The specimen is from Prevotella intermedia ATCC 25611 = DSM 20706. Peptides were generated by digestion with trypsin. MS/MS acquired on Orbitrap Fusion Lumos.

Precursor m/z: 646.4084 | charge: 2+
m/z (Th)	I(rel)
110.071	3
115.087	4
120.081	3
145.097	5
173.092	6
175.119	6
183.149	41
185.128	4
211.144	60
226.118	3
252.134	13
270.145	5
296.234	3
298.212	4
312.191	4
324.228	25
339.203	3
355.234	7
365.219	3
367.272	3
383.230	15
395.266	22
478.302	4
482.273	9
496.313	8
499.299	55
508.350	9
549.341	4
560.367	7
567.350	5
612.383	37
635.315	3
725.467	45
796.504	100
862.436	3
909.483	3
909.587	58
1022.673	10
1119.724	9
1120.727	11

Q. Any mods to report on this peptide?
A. No, nothing to report.

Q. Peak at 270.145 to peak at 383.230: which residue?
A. Peak-to-peak difference 113.085; matches leucine or isoleucine (L/I), residue mass 113.084.

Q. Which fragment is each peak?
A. 175.119 [y1 +R], 499.299 [y4 +PQV], 612.383 [y5 +L], 725.467 [y6 +I], 796.504 [y7 +A], 909.587 [y8 +I], 1022.673 [y9 +L], 1119.724 [y10 +P], 560.367 [y10++], 173.092 [b2 +AT], 270.145 [b3 +P], 383.230 [b4 +L], 496.313 [b5 +I], 567.350 [b6 +A], 482.273 [y4-NH3], 252.134 [b3-H2O], 365.219 [b4-H2O], 478.302 [b5-H2O], 549.341 [b6-H2O], 145.097 [a2], 355.234 [a4], 183.149 [int(PL-CO)], 185.128 [int(IA)], 211.144 [int(PL)], 226.118 [int(PQ)], 298.212 [int(LIA)], 312.191 [int(TPL)], 324.228 [int(PLI)], 339.203 [int(LPQ)], 395.266 [int(PLIA)], 508.350 [int(PLIAI)], 1120.727 [y10 isotope]

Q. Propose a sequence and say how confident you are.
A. ATPLIAILPQVR, 99%

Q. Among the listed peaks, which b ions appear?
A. b2, b3, b4, b5 and b6.

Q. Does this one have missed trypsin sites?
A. Count: 0.

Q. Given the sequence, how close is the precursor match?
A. The deviation from the calculated m/z of 646.4085 is -0.1 ppm.